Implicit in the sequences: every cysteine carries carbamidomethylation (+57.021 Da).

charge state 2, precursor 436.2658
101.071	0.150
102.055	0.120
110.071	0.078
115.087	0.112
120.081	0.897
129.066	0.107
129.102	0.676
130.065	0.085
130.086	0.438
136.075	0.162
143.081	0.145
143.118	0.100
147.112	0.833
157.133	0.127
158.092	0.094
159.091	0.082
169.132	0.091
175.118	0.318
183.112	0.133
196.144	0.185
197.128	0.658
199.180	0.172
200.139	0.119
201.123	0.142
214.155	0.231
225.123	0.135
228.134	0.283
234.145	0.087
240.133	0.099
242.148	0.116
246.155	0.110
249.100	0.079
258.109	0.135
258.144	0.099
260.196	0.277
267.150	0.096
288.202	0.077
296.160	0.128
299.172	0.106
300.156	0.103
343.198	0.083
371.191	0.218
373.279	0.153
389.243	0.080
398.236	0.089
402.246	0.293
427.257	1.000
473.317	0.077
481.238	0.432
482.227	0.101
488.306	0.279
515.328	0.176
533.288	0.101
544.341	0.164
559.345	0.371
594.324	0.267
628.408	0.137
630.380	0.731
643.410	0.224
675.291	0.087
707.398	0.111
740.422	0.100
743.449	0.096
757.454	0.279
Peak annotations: [(427.257, "parent-H2O^2"), (147.112, "y1"), (630.380, "y6"), (129.102, "y1-H2O"), (130.086, "y1-NH3"), (481.238, "b5-H2O"), (559.345, "y5"), (488.306, "y4"), (260.196, "y2"), (594.324, "b6-H2O"), (214.155, "a2"), (371.191, "int. LAAD"), (373.279, "y3"), (101.071, "a1"), (143.081, "int. AA"), (258.109, "int. AAD"), (225.123, "b2-NH3"), (296.160, "b3-NH3"), (242.148, "b2"), (115.087, "int. AA-CO"), (300.156, "int. ADI"), (482.227, "b5-NH3")]
Hits: {"QLAADILK": "almost certain"}
Modifications: none | Elemental formula: C39H70N10O12 | Calculated monoisotopic mass: 870.5175 Da | Precursor error: -0.5 ppm | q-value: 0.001 | Protein: G domain-containing protein (AXG93_509s1460, A0A176WAI1) | Residues whose order the peaks leave open: Q1-L2
Another precursor seems to contribute: INVANIVK, charge 2, m/z 435.77; its peaks: b2 228.134, b4 398.236, y5 544.341, y6 643.410, y7 757.454

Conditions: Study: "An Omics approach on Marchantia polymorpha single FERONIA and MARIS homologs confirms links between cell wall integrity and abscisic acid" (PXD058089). The sample comes from Marchantia polymorpha. Sample details: run type: fraction series; material: thallus with rhizoids; pooled conditions: Tak-1, Tak-2, Mpfer-1, Mpmri-1; extract: strong cation exchange fractionation; fraction: SCX fraction 7. The protease used was trypsin. Instrument and fragmentation method: Q Exactive Plus, HCD.